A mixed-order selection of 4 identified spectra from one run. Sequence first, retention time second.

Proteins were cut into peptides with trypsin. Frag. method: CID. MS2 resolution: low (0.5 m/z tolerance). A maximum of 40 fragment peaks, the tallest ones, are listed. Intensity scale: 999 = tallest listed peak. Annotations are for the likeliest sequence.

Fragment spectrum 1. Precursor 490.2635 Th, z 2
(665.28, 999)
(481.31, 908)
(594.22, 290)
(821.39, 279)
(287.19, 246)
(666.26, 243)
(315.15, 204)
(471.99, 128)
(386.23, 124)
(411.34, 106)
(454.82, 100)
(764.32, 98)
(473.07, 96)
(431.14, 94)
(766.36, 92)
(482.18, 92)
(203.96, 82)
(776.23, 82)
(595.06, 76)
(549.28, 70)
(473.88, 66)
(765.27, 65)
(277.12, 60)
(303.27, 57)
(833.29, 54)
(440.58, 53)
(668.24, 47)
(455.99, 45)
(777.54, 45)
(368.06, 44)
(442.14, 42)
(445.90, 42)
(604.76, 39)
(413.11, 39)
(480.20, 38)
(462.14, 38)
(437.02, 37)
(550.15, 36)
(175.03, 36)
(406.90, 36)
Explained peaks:
203.96  y2
303.27  y3
431.14  y4
594.22  y5
665.28  y6
764.32  y7
821.39  y8
411.34  y8++
454.82  y9++
315.15  b4
386.23  b5
549.28  b6
776.23  b8
833.29  b9
413.11  y4-H2O
368.06  b5-H2O
287.19  a4
481.31  parent-H2O++
595.06  y5 isotope
666.26  y6 isotope
Candidates, best first:
1) ASGVAYQVGK - 0.99
Recorded at 23.7 min

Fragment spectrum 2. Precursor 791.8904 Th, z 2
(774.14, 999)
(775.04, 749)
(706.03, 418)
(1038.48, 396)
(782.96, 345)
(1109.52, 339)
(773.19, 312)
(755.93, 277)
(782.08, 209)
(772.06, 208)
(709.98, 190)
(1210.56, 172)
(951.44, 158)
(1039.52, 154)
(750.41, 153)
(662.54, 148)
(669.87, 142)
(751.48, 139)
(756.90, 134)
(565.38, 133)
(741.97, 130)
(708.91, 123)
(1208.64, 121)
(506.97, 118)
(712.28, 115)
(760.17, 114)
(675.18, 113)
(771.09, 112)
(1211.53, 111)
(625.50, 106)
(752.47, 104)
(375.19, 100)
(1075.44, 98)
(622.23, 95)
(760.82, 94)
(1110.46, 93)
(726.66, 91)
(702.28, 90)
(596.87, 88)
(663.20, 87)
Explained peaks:
375.19  y3
951.44  y7
1038.48  y8
1109.52  y9
1210.56  y10
662.54  y11++
706.03  y12++
1208.64  b11
782.96  parent-H2O++
1039.52  y8 isotope
1110.46  y9 isotope
1211.53  y10 isotope
Candidates, best first:
1) GDSLTASYYHIVEK - 0.99
Recorded at 47.1 min

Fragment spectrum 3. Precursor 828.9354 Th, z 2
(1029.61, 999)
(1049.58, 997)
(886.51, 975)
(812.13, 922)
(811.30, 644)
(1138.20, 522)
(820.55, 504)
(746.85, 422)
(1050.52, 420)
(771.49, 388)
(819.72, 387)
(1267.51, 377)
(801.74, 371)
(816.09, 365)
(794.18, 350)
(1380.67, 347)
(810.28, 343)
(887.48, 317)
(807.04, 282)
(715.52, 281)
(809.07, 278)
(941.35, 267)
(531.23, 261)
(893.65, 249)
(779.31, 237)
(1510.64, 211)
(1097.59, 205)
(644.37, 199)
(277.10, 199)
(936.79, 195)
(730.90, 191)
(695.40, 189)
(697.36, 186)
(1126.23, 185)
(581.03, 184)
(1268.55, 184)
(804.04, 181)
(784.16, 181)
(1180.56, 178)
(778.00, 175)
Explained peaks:
531.23  y5
644.37  y6
715.52  y7
886.51  y9
1049.58  y10
1180.56  y11
1267.51  y12
1380.67  y13
277.10  b2
771.49  b6
1510.64  b14
697.36  y7-H2O
819.72  parent-H2O++
887.48  y9 isotope
1050.52  y10 isotope
1268.55  y12 isotope
Candidates, best first:
1) YLLSMYGNALGDLVK - 0.99
Recorded at 79.0 min

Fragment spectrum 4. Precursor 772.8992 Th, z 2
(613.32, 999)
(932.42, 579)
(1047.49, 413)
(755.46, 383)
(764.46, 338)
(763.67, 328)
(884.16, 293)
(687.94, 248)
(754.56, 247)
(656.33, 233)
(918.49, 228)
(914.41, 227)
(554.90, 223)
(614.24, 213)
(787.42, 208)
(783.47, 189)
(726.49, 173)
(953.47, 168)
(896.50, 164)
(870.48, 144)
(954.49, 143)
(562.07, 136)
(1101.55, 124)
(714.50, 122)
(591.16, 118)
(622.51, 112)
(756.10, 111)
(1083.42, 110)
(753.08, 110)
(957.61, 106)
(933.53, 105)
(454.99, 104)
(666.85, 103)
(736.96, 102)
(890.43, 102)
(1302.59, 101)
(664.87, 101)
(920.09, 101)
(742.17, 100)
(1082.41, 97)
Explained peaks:
613.32  y5
726.49  y6
783.47  y7
870.48  y8
957.61  y9
1101.55  y11
687.94  y14++
932.42  b11
914.41  b11-H2O
763.67  parent-H2O++
614.24  y5 isotope
933.53  b11 isotope
Candidates, best first:
1) AVSGEGSSSGLPIDLR - 0.99
Recorded at 51.6 min